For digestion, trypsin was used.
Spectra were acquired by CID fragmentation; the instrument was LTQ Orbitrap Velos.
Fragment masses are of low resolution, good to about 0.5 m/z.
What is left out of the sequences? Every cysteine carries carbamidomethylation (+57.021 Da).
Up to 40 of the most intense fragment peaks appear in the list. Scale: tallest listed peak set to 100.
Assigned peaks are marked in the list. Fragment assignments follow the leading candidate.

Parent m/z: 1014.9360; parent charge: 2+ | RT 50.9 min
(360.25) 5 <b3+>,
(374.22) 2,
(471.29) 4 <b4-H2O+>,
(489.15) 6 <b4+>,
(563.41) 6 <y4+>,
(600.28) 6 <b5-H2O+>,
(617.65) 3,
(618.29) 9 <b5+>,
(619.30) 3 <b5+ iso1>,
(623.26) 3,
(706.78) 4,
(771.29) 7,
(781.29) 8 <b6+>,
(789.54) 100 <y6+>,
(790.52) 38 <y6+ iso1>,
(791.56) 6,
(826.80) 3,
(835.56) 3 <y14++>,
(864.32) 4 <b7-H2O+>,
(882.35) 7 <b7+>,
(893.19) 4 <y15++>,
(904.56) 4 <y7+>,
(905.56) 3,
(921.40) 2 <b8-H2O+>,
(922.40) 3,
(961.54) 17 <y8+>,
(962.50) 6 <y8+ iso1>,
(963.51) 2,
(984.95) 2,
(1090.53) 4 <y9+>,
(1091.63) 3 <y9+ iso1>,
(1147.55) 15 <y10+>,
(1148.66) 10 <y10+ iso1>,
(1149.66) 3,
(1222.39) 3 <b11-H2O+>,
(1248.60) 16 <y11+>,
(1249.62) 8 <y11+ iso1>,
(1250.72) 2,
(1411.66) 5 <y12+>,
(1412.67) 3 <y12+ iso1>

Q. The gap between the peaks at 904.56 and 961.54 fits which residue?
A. For a gap of 56.98, the match is glycine (G), with residue mass 57.02.

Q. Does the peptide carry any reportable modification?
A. Yes, this peptide carries acetylation on the N-terminus.

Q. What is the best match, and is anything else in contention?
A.
  [Acetyl]-SDDEEYTGEGDPEFIKR - secure, 99%

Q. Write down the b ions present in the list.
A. b3, b4, b5, b6 and b7.

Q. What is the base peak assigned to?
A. m/z 789.54, ion y6+, the last 6 residues (PEFIKR), charge 1+.

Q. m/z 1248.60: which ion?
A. The peak at m/z 1248.60 comes from y11+, that is, the last 11 residues (TGEGDPEFIKR), charge 1+.